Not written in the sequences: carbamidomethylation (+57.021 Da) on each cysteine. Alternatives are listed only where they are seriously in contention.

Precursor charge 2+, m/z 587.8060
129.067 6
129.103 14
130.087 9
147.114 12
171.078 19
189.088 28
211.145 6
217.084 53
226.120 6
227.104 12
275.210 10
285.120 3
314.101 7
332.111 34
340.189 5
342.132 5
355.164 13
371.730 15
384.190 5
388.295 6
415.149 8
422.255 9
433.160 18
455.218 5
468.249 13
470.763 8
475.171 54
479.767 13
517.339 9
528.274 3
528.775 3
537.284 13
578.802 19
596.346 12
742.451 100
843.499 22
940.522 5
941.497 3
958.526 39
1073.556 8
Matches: {"TDDTPQELKK": "very high"}
Elemental formula: C49H83N13O20; Theoretical neutral mass: 1173.5877 Da; Matched intensity: 81%; Bond coverage: 8 of 9; Observed mass: 1173.597 Da
Identified fragments:
mz,ion
742.451,y6
217.084,b2
958.526,y8
332.111,b3
189.088,a2
843.499,y7
578.802,prec-H2O++
433.160,b4
371.730,y6++
129.103,y1-H2O
479.767,y8++
537.284,y9++
468.249,internal-PQEL
355.164,internal-PQE
596.346,internal-PQELK
147.114,y1
275.210,y2
130.087,y1-NH3
422.255,y7++
517.339,y4
415.149,b4-H2O
1073.556,y9
470.763,y8-H2O++
314.101,b3-H2O
226.120,internal-PQ
388.295,y3
940.522,y8-H2O
528.775,y9-H2O++ iso1
528.274,y9-H2O++
941.497,y8-NH3

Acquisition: Sampled organism(s): Homo sapiens. Fragmentation method: HCD.